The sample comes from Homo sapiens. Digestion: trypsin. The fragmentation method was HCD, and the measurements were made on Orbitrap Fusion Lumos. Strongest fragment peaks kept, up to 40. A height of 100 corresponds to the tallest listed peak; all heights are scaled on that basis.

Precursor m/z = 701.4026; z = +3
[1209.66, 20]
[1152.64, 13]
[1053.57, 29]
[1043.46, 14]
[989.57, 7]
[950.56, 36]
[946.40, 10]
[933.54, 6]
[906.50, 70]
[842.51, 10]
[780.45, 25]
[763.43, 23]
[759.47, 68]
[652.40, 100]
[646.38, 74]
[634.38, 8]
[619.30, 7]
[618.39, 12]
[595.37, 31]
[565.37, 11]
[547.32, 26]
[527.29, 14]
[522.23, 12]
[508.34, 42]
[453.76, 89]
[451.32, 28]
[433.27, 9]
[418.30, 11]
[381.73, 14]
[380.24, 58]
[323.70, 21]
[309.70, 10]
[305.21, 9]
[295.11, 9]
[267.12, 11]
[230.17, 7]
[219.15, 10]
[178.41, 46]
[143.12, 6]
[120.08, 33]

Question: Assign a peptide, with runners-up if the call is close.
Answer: (tmtpro)-QNVIM(ox)FVGLQGSGK(tmtpro), probability 0.99

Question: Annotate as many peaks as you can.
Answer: 652.40 [y4]; 646.38 [b3]; 906.50 [b5]; 759.47 [b4]; 508.34 [y2]; 950.56 [y7]; 120.08 [immonium F]; 595.37 [y3]; 1053.57 [b6]; 451.32 [y1]; 547.32 [b2]; 780.45 [y5]; 763.43 [y5-NH3]; 1209.66 [b8]; 381.73 [y5-H2O^2]; 1152.64 [b7]; 618.39 [a3]; 267.12 [int(M(ox)F-CO)]; 842.51 [b5-CH4SO]; 433.27 [b1]; 305.21 [whole tag]; 295.11 [int(M(ox)F)]; 634.38 [y4-H2O]; 989.57 [b6-CH4SO]; 933.54 [y7-NH3]

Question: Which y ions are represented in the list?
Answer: y1, y2, y3, y4, y5 and y7.

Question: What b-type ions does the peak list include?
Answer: b1, b2, b3, b4, b5, b6, b7 and b8.

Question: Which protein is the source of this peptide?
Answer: Signal recognition particle subunit SRP54 (SRP54, P61011), residues 101 to 114.

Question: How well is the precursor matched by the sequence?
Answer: Theoretical m/z = 701.4023, thus error = +0.4 ppm.